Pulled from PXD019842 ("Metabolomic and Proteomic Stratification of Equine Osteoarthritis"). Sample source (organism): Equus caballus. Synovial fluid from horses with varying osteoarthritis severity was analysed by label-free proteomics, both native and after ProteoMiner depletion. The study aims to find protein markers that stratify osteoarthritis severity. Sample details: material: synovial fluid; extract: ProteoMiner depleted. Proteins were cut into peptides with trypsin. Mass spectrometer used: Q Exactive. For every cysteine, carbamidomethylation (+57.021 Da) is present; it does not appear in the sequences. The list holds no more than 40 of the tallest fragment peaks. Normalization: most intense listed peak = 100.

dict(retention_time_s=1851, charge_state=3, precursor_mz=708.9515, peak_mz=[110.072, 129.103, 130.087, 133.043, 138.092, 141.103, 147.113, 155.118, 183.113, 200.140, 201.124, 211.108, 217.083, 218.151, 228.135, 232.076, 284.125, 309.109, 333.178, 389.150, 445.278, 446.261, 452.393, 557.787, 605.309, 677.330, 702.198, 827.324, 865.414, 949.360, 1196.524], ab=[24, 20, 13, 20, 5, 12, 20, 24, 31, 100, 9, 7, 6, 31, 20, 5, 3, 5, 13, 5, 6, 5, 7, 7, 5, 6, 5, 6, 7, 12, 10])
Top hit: NLDECCHSEDSTACLN(+0.98)AK (0.98)
Modified residues: deamidation on N16
Formula: C81H129N25O36S3
Calculated mass: 2123.8194 Da
Precursor error: +6.2 ppm
Bond coverage: 9 of 17
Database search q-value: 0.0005
Protein match: Vitamin D-binding protein (GC, F6T0P6)
Organism: Equus caballus
Residues the ladder does not order: N1-L2, D3-E4, C5-H7, S8-D10, S11-T12, A13-C14
Fragment annotation:
147.113 y_1 +K
218.151 y_2 +A
333.178 y_3 +N(+0.98)
446.261 y_4 +L
677.330 y_6 +AC
865.414 y_8 +ST
1196.524 y_11 +SED
827.324 y_14++ +CCH
949.360 y_16++ +DE
228.135 b_2 +NL
129.103 y_1-H2O
130.087 y_1-NH3
201.124 y_2-NH3
211.108 b_2-NH3
200.140 a_2
217.083 int. SE
232.076 int. AC
389.150 int. CLN(+0.98)
110.072 H immonium
133.043 C(cam) immonium